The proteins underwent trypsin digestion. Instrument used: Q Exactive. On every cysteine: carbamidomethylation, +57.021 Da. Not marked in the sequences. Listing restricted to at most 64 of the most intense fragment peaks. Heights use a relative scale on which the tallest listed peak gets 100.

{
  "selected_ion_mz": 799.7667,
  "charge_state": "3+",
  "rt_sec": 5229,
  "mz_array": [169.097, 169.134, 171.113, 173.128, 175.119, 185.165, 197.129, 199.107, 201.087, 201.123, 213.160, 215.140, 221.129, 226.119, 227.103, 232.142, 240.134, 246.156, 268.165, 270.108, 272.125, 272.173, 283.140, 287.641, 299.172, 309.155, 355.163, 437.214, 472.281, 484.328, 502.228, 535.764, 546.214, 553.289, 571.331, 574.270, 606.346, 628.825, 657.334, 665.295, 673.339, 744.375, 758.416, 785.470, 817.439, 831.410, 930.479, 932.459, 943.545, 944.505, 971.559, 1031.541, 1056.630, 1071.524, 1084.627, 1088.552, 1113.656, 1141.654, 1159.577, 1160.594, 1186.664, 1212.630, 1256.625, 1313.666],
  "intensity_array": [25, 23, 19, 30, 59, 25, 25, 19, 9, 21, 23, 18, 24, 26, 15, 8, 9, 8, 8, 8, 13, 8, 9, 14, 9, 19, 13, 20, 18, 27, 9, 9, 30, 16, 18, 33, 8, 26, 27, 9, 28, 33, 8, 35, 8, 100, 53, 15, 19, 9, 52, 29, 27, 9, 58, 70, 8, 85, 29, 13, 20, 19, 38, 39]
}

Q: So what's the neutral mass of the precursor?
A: Taking the proton mass 1.00728 off the m/z and then multiplying by 3 gives 2396.278 Da.

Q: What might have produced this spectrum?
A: LTLRPGFWLGPAGTVSAVHFDR (prob. 99%)

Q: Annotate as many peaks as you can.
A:
| m/z | ion |
|---|---|
| 175.119 | y1 |
| 437.214 | y3 |
| 574.270 | y4 |
| 287.641 | y4²⁺ |
| 673.339 | y5 |
| 744.375 | y6 |
| 831.410 | y7 |
| 930.479 | y8 |
| 1031.541 | y9 |
| 1088.552 | y10 |
| 1159.577 | y11 |
| 1256.625 | y12 |
| 628.825 | y12²⁺ |
| 1313.666 | y13 |
| 657.334 | y13²⁺ |
| 215.140 | b2 |
| 484.328 | b4 |
| 785.470 | b7 |
| 971.559 | b8 |
| 1084.627 | b9 |
| 1141.654 | b10 |
| 571.331 | b10²⁺ |
| 1071.524 | y10-NH3 |
| 197.129 | b2-H2O |
| 1113.656 | a10 |
| 169.097 | PA internal |
| 171.113 | LG internal |
| 173.128 | TV-CO internal |
| 201.123 | TV internal |
| 226.119 | GPA internal |
| 268.165 | LGP internal |
| 283.140 | GPAG internal |

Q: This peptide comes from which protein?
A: JmjC domain protein (MXAN_4411, Q1D441), residues 144 to 165.

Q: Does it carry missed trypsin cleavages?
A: None.